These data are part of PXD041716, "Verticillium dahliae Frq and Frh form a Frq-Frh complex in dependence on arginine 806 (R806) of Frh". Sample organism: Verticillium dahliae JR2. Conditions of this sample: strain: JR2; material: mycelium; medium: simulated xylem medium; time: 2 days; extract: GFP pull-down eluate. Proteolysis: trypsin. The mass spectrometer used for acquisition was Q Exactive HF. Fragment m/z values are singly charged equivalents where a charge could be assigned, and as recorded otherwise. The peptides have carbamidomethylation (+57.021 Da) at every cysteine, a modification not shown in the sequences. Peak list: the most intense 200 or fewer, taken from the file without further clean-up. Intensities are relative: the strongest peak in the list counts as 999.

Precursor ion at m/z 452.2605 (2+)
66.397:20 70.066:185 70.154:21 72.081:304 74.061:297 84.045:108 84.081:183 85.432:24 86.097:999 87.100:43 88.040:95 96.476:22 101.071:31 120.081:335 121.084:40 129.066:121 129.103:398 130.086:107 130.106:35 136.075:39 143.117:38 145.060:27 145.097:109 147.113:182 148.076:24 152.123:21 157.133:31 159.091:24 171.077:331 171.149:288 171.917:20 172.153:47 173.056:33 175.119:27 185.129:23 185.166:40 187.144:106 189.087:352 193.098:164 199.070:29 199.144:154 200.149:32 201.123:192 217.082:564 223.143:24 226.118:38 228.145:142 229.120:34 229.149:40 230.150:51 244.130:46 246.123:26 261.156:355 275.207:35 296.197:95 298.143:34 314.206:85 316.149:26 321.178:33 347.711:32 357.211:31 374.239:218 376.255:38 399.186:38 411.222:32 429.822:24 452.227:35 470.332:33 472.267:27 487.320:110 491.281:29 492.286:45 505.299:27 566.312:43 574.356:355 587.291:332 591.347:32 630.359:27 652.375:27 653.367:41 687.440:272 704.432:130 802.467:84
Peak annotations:
  74.061 a1
  84.081 imm. K-NH3
  86.097 imm. L/I
  87.100 imm. L/I M+1
  88.040 imm. D
  129.103 y1-H2O
  130.086 y1-NH3
  130.106 y1-H2O M+1
  147.113 y1
  189.087 a2
  199.070 b2-H2O
  201.123 int(LS)
  217.082 b2
  229.120 int(DL)
  244.130 y2-NH3
  261.156 y2
  296.197 int(LSI-H2O)
  314.206 int(LSI)
  316.149 int(DLS)
  357.211 y3-NH3
  374.239 y3
  399.186 b4-H2O
  487.320 y4
  574.356 y5
  687.440 y6
  802.467 y7
Proposed peptide: TDLSILNK
ID confidence: 0.99
Other candidates: nothing close
Mods: none
Elemental formula: C39H70N10O14
Calculated monoisotopic mass: 902.5073 Da
Explained intensity: 56%
Cleavages seen: 7 of 7
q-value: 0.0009
Protein match: 26S proteasome regulatory subunit RPN2 (BJF96_g937, A0A2J8FT30)
Protein's organism: Verticillium dahliae
Order not fixed by the main ion series: none